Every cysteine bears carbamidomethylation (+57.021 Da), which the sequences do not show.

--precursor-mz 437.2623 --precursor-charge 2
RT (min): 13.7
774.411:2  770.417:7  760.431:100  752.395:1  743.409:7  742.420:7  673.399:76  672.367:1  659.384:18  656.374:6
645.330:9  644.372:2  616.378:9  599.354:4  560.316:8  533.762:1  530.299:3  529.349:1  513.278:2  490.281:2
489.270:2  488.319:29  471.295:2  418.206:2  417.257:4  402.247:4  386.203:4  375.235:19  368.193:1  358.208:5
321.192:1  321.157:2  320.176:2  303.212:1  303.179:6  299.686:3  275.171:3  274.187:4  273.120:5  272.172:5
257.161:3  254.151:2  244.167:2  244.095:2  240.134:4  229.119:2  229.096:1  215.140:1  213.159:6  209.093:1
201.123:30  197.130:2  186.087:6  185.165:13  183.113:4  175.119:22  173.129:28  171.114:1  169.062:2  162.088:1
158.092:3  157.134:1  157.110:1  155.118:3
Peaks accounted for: y1-H2O = 157.110; y1-NH3 = 158.092; a2 = 173.129; y1 = 175.119; b2-H2O = 183.113; internal GQ = 186.087; internal IT-H2O = 197.130; b2 = 201.123; internal IT = 215.140; b3-H2O = 240.134; y2-NH3 = 257.161; internal SGQ = 273.120; y2 = 274.187; y5-H2O++ = 299.686; y3-NH3 = 358.208; b4-H2O = 368.193; y3 = 375.235; b4 = 386.203; y4-NH3 = 471.295; y4 = 488.319; y5-NH3 = 599.354; y5 = 616.378; y6-NH3 = 656.374; y6 = 673.399; y7-H2O = 742.420; y7-NH3 = 743.409; y7 = 760.431
Possible sequences:
* LSGQITVR [99%]
PTMs: none | Mass error: +2.4 ppm | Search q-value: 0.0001 | Precursor neutral mass: 872.510 Da

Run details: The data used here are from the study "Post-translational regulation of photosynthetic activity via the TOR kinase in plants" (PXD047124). The sample is from Nicotiana benthamiana. Recorded for this sample: material: leaf; treatment: biotin labelling; extract: streptavidin enrichment of biotinylated proteins. Protein cleavage by trypsin. Instrument = Q Exactive; fragmentation = HCD.